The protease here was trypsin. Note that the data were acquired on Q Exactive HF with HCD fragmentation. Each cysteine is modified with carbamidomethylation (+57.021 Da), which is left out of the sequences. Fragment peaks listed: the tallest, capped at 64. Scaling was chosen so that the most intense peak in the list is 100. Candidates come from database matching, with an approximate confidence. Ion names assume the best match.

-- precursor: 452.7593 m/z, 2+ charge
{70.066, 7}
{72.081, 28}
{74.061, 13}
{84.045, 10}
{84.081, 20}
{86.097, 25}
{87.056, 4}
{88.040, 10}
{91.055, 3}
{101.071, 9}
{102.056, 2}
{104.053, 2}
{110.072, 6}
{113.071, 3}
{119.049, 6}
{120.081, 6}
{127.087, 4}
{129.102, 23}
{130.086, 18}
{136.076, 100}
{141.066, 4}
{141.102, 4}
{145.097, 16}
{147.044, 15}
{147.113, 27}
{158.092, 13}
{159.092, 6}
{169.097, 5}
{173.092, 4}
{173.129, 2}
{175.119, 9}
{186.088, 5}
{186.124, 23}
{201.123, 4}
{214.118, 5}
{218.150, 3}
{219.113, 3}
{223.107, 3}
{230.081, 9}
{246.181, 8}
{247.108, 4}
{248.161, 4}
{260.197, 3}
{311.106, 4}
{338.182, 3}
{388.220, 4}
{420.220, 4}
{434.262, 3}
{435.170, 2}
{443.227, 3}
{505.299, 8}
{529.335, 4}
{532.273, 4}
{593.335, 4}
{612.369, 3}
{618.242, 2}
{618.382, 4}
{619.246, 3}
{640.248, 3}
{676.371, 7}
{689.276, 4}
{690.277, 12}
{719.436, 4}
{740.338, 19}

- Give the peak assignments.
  [(72.08, "V immonium"), (74.06, "T immonium"), (84.08, "K-NH3 immonium"), (86.10, "L/I immonium"), (87.06, "a1+"), (129.10, "y1-H2O+"), (130.09, "y1-NH3+"), (147.11, "y1+"), (158.09, "a2+"), (186.09, "b2+"), (248.16, "y2+"), (434.26, "y4+"), (505.30, "y5+"), (618.38, "y6+"), (719.44, "y7+")]

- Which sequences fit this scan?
  NATIASVTK (0.99)

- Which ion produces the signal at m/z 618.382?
  m/z 618.382 = y6+; the last 6 residues (IASVTK), charge 1+.